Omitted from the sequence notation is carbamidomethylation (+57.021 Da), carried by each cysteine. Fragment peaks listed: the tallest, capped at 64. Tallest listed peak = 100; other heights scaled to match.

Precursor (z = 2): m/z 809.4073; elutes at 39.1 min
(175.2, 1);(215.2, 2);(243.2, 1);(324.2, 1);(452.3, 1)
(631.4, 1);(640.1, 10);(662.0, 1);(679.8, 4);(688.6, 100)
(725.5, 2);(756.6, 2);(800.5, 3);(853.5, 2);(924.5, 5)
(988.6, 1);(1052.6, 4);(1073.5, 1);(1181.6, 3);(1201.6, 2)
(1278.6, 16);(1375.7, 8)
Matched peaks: 175.2 y1, 725.5 y5, 853.5 y6, 924.5 y7, 1052.6 y8, 1181.6 y9, 1278.6 y10, 640.1 y10++, 1375.7 y11, 688.6 y11++, 243.2 b2, 215.2 a2, 800.5 p-H2O++
First choice: ELPPEQAQYCVKR
Probability correct: 99%
Elemental formula: C70H112N20O22S
Calculated mass: 1616.7981 Da
Explained intensity: 91%
Bonds covered: 8 of 12
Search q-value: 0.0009
Protein's organism: Pogona vitticeps
Observed mass: 1616.800 Da
Residues the ladder does not order: E1-L2, Y9-K12

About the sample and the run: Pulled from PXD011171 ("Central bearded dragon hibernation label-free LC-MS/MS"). Source species: Pogona vitticeps. Enzymatic digestion was performed using trypsin. Instrument for these spectra: Orbitrap Fusion Lumos. Low-resolution MS/MS; allow 0.5 m/z on fragment masses.